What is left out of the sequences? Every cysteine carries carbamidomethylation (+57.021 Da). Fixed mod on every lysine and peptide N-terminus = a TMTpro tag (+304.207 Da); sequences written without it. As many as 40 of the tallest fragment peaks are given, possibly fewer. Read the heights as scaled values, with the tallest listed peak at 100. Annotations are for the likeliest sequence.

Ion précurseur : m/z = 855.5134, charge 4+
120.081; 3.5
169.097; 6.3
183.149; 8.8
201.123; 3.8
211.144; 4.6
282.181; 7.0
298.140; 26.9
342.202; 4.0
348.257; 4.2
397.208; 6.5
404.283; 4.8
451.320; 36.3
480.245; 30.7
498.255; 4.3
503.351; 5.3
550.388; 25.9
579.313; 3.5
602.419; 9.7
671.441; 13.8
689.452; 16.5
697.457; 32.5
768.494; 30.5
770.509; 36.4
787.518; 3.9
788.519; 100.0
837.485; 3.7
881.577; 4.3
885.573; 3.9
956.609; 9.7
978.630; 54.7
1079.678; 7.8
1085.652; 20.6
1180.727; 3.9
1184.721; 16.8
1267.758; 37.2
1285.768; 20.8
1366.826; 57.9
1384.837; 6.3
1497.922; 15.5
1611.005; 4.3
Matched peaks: 120.081: immonium F | 169.097: PA internal | 183.149: PI-CO internal | 201.123: VT internal | 211.144: PI internal | 282.181: PIA internal | 298.140: PAE internal | 342.202: LLD internal | 397.208: VPAE internal | 404.283: b1 | 451.320: y1 | 498.255: PAEVT internal | 503.351: b2 | 550.388: y2 | 602.419: b3 | 671.441: b4-H2O | 689.452: b4 | 697.457: y3 | 768.494: y4 | 770.509: b5-H2O | 788.519: b5 | 881.577: y5 | 885.573: b6 | 956.609: b7 | 978.630: y6 | 1079.678: y7 | 1085.652: b8 | 1180.727: y8 | 1184.721: b9 | 1285.768: b10 | 1366.826: b11-H2O | 1384.837: b11 | 1497.922: b12 | 1611.005: b13
Interpretation: VVVSVPAEVTVILLDIEGTTTPIAFVK
Confidence: 99%
Other possibilities: none in contention
Modifications: only the fixed ones
Elemental formula: C147[13C]14H270N30[15N]4O45
Theoretical neutral mass: 3418.0235 Da
Precursor mass error: +0.3 ppm
Explained intensity: 88%
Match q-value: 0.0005
Source protein: Enolase-phosphatase E1 (Enoph1, Q5PPH0)
Protein positions: 2-28
Protein's organism: Rattus norvegicus
Neutral mass: 3418.024 Da
Stretches of unproven order: L14-T19

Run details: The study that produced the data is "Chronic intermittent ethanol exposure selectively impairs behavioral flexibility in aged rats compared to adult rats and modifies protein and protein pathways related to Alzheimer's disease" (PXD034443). This one is from Rattus norvegicus. The sample: material: hippocampus; time: aged (70 weeks old at start); tmt mix: ethanol gavage and water gavage rats; fraction: 13. The protease here was trypsin. For these measurements the instrument was Q Exactive HF.